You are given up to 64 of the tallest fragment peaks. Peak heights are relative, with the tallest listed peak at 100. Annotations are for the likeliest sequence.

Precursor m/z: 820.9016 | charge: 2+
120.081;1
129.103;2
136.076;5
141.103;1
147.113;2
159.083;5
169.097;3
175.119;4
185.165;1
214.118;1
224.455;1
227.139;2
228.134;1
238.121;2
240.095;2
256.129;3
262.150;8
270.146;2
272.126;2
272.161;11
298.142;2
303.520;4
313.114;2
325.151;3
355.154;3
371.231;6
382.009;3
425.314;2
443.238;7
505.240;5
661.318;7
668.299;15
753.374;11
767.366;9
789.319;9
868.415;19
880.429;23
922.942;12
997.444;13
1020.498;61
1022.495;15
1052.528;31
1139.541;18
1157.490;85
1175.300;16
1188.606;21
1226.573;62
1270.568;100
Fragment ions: 175.119 y(1), 262.150 y(2), 505.240 y(5), 668.299 y(6), 767.366 y(7), 868.415 y(8), 1157.490 y(10), 1270.568 y(11), 272.161 b(3), 371.231 b(4), 136.076 immonium Y
Potential peptides:
- SALVLC[Carbamidomethyl]ETVYGADSR	0.99
Modified residues: carbamidomethylation on C6
Formula: C69H113N19O25S
Monoisotopic mass: 1639.7876 Da
Error: +0.7 ppm
Explained intensity: 43%
Bonds covered: 9 of 14
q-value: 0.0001
Observed mass: 1639.789 Da
Order not shown by the fragments: S1-L3, C6-E7, G11-D13

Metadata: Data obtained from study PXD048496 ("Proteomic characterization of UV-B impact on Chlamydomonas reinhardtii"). The sample derives from Chlamydomonas reinhardtii. Sample conditions: material: cells, membrane-enriched pellet; treatment: control (UV-B blocked); time: 16 h; medium: High Salt Medium. Digestion protease: trypsin. Spectrometer: Q Exactive HF.